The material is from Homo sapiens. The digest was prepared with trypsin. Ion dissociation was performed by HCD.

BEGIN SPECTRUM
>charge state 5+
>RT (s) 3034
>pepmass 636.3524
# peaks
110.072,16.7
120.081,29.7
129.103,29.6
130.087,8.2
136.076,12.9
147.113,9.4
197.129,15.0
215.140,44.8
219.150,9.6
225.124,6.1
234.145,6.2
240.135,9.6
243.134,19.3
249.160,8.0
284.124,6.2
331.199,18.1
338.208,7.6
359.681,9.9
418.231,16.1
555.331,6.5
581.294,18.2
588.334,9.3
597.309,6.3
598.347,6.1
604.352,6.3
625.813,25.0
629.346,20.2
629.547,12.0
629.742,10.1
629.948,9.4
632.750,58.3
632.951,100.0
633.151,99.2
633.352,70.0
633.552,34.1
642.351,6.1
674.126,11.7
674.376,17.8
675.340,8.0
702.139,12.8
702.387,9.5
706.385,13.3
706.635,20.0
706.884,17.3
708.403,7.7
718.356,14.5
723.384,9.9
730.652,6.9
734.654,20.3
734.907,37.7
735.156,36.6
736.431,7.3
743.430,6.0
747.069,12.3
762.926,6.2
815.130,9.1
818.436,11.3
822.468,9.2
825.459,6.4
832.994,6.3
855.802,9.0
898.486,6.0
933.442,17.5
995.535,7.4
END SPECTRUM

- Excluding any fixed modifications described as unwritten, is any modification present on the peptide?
  Negative.

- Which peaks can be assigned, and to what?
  {"y1 +K": 147.113, "y2 +S": 234.145, "y3 +P": 331.199, "y4 +S": 418.231, "y5 +Y": 581.294, "y6 +H": 718.356, "y6++": 359.681, "y8 +SQ": 933.442, "y10++ +FI": 597.309, "y11++ +G": 625.813, "y12++ +V": 675.340, "y19+++": 723.384, "y20+++ +A": 747.069, "y23+++ +INV": 855.802, "y24+++ +K": 898.486, "b2 +EL": 243.134, "y1-H2O": 129.103, "y1-NH3": 130.087, "b2-H2O": 225.124, "b3-H2O": 338.208, "b7-H2O": 822.468, "b15-NH3++": 832.994, "a2": 215.140, "prec-H2O^5": 632.750, "prec-NH3^5": 632.951, "H immonium": 110.072, "F immonium": 120.081, "Y immonium": 136.076, "prec-NH3^5 13C": 633.151, "prec-NH3^5 13C2": 633.352, "prec-NH3^5 13C3": 633.552}

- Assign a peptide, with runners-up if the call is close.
  ELIEKINVAAKRGMKFVGFISQHYSPSK (confidence 99%)

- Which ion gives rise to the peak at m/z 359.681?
  The peak at m/z 359.681 is assigned to y6++, which represents the last 6 residues (HYSPSK), charge 2+.

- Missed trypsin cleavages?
  The peptide has 4, after K5, K11, R12 and K15.